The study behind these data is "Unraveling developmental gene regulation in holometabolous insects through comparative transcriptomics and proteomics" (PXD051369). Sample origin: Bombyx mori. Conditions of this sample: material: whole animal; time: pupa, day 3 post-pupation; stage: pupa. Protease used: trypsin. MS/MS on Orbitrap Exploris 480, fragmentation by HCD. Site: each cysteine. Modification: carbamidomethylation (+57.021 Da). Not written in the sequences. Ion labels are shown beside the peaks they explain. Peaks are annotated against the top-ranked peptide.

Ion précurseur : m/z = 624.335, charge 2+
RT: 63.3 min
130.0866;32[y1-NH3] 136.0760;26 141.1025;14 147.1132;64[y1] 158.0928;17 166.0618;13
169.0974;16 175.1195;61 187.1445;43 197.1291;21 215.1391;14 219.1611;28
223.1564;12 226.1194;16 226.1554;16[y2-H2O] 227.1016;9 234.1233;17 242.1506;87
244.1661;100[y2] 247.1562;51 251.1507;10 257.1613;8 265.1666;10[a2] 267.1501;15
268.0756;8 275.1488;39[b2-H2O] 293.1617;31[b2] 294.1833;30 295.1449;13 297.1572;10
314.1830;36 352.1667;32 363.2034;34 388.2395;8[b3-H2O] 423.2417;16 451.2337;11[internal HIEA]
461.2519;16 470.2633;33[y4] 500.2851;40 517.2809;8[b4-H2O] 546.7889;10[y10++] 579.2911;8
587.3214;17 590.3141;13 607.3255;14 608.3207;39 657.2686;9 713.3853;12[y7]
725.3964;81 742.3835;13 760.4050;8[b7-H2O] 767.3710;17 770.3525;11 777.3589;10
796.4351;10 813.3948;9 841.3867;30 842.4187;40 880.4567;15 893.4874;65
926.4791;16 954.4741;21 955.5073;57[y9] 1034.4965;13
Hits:
- (+42.01)-LHIEATAPEPK, probability 0.85
Molecular formula: C56H90N14O18 | Calculated mass: 1246.6558 Da | Backbone bonds with an ion: 6 of 10 | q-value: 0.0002 | Neutral mass: 1246.655 Da | Residues the ladder does not order: I3-E4, A5-A7, P8-E9